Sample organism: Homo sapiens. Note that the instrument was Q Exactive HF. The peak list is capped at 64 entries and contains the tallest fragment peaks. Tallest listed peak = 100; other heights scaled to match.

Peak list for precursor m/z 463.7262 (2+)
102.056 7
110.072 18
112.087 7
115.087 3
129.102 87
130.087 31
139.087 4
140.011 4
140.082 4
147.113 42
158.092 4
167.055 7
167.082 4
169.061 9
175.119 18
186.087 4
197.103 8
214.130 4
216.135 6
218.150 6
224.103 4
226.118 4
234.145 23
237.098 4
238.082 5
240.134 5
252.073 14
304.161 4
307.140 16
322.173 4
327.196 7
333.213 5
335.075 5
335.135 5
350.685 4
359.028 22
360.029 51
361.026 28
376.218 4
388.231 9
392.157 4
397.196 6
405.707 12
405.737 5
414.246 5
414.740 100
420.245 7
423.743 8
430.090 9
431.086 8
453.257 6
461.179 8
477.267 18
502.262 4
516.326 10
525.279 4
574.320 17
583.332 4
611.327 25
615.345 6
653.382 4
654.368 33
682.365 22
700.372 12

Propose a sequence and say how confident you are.
KDS(+79.97)AARAK
Est. probability: 95%
Not ruled out: GRLGS(+79.97)TGAK - 5%

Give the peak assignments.
414.740 (precursor-H3PO4^2), 129.102 (y1-H2O), 147.113 (y1), 130.087 (y1-NH3), 611.327 (b6-H3PO4), 682.365 (b7-H3PO4), 700.372 (y7-H3PO4), 516.326 (y5), 112.087 (Imm-R-NH3), 216.135 (a2), 218.150 (y2), 350.685 (y7-H3PO4^2), 226.118 (b2-H2O)

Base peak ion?
The peak at m/z 414.740 comes from precursor-H3PO4^2, that is, the whole peptide after loss of phosphoric acid.